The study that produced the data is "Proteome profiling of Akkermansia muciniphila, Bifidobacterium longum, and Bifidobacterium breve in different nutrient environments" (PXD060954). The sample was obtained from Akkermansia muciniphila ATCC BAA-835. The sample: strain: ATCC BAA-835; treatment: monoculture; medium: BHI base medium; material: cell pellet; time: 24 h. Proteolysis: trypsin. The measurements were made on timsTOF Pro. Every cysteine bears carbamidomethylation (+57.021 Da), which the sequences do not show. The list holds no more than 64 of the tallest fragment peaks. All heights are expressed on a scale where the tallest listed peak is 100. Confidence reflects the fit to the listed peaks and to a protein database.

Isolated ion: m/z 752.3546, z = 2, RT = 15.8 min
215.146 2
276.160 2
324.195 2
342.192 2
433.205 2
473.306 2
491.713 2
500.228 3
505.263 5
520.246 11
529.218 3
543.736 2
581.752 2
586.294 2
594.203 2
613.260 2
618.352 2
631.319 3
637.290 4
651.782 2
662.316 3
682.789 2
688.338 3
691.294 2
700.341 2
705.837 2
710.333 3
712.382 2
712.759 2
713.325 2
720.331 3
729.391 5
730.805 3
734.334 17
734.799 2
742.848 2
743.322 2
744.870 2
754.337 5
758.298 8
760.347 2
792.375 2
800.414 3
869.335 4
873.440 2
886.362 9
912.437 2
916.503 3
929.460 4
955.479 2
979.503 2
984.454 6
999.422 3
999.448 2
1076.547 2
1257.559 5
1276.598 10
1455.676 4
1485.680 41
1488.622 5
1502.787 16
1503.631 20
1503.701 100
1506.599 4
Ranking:
#1 EVLYIQDVSGNSR with an aluminium ion in place of three protons (+23.958 Da) (unlocalised): tentative
Neutral mass: 1502.695 Da
Labelled peaks: b(3)-H2O+ (324.195) | y(9)-NH3++ (491.713) | y(9)++ (500.228) | b(4)+ (505.263) | y(5)+ (520.246) | y(10)++ (581.752) | b(5)+ (618.352) | b(6)-NH3+ (729.391) | y(7)+ (758.298) | y(8)-NH3+ (869.335) | y(8)+ (886.362) | b(8)+ (984.454) | y(9)+ (999.448) | y(11)-H2O+ (1257.559) | precursor+ (1503.701)